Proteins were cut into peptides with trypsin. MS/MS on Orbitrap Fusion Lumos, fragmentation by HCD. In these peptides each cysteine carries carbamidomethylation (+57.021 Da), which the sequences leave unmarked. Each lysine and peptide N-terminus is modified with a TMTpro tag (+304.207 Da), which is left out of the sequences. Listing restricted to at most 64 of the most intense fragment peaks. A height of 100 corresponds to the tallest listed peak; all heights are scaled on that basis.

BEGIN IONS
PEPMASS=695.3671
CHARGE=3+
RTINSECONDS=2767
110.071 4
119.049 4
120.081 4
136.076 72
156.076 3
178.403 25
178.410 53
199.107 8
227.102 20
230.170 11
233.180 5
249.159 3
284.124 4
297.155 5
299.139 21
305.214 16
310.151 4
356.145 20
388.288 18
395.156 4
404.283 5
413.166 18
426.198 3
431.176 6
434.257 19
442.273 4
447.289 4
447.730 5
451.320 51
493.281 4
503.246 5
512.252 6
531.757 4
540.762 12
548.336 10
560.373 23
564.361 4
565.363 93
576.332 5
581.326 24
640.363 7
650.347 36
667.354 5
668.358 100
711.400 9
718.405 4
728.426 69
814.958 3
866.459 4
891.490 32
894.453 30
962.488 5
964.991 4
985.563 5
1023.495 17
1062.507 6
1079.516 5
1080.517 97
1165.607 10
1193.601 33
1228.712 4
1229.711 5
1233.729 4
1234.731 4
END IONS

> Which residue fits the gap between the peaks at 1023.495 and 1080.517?
Here the gap is 57.022, a match for glycine (G) with its residue mass of 57.021.

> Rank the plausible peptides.
EFSPEEGLYYNK - almost certain, 99%

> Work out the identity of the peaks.
668.358 [b3], 1080.517 [b7], 565.363 [y2], 136.076 [immonium Y], 728.426 [y3], 451.320 [y1], 650.347 [b3-H2O], 1193.601 [b8], 891.490 [y4], 894.453 [b5], 581.326 [b2], 227.102 [int PE], 356.145 [int PEE], 434.257 [b1], 413.166 [int PEEG], 1023.495 [b6], 305.214 [intact tag], 548.336 [y2-NH3], 1165.607 [a8], 711.400 [y3-NH3], 199.107 [int PE-CO], 640.363 [a3], 1062.507 [b7-H2O], 866.459 [a5], 120.081 [immonium F]